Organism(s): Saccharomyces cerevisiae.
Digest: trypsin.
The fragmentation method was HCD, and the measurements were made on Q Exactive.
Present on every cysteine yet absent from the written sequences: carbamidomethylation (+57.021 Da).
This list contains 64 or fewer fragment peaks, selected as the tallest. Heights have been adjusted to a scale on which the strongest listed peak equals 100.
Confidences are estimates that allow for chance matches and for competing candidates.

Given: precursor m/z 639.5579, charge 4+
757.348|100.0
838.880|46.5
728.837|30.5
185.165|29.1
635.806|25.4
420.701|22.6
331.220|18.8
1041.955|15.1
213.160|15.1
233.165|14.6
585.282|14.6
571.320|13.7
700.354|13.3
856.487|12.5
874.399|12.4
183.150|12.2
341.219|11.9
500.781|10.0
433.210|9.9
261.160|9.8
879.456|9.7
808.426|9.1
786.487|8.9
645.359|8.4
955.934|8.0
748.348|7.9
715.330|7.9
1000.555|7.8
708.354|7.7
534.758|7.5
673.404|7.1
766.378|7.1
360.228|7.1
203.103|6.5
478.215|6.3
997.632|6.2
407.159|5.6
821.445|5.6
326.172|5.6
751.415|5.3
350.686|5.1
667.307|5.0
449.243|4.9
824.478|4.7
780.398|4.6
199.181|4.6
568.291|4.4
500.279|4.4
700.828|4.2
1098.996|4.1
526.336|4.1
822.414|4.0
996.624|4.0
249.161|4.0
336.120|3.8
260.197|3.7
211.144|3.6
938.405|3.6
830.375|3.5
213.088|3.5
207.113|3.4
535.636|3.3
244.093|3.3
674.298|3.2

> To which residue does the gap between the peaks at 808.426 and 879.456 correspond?
The difference is 71.030, which corresponds to alanine (A), residue mass 71.037.

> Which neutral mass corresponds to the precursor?
(m/z − 1.00728) × 4 = 2554.202 Da.

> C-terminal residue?
It is arginine (R).

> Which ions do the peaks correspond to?
331.220  y2 +RR
420.701  y7++
478.215  y8++ +D
534.758  y9++ +I
585.282  y10++ +T
635.806  y11++ +T
728.837  y13++ +GE
757.348  y14++ +G
838.880  y15++ +Y
874.399  y16++ +A
955.934  y17++ +Y
1041.955  y19++ +GD
213.160  b2 +VI
360.228  b3 +F
645.359  b6 +LGD
808.426  b7 +Y
879.456  b8 +A
938.405  y8-NH3
748.348  y14-H2O++
185.165  a2
203.103  int TT
233.165  int IF-CO
244.093  int GGE
261.160  int IF
336.120  int GDY
407.159  int GDYA
433.210  int FLGD

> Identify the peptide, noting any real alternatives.
VIFLGDYAYGGETTIDGYSSDRR
Est. probability: 99%

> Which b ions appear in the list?
b2, b3, b6, b7 and b8.

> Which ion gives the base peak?
The signal at m/z 757.348 is annotated y14++: the last 14 residues (GGETTIDGYSSDRR), charge 2+.

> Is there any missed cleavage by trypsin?
Total missed: 1 (after R22).